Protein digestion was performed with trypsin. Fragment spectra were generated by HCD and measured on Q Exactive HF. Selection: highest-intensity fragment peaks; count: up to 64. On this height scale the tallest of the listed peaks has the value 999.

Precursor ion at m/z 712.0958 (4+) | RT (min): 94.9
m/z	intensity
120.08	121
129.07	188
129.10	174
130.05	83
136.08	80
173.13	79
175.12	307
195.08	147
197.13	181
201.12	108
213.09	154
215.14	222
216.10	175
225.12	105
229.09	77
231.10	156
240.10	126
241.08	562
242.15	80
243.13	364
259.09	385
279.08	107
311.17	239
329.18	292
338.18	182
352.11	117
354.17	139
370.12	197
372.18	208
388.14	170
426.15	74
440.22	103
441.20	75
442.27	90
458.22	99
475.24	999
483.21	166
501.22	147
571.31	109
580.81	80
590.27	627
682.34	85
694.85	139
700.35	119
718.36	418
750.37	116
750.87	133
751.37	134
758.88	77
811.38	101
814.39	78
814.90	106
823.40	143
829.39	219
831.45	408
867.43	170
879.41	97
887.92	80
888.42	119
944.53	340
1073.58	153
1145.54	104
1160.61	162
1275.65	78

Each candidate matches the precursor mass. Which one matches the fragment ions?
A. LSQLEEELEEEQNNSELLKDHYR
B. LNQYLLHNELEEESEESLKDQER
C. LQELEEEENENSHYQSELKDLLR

A, namely LSQLEEELEEEQNNSELLKDHYR.

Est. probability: 99%
Fragment ions: 175.12 (y1), 338.18 (y2), 475.24 (y3), 590.27 (y4), 718.36 (y5), 831.45 (y6), 944.53 (y7), 1073.58 (y8), 1160.61 (y9), 580.81 (y9++), 694.85 (y11++), 758.88 (y12++), 823.40 (y13++), 887.92 (y14++), 201.12 (b2), 329.18 (b3), 442.27 (b4), 571.31 (b5), 700.35 (b6), 829.39 (b7), 750.37 (y12-NH3++), 814.39 (y13-H2O++), 879.41 (y14-NH3++), 311.17 (b3-H2O), 682.34 (b6-H2O), 811.38 (b7-H2O), 173.13 (a2), 215.14 (LE-CO internal), 216.10 (SQ internal), 225.12 (LE-H2O internal), 229.09 (NN internal), 231.10 (EE-CO internal), 241.08 (EE-H2O internal), 242.15 (QL internal), 243.13 (LE internal), 259.09 (EE internal), 354.17 (LEE-H2O internal), 370.12 (EEE-H2O internal), 372.18 (LEE internal), 388.14 (EEE internal), 458.22 (SQLE internal), 501.22 (LEEE internal), 136.08 (imm. Y), 750.87 (y12-NH3++ M+1), 751.37 (y12-NH3++ M+2), 814.90 (y13-H2O++ M+1), 888.42 (y14++ M+1)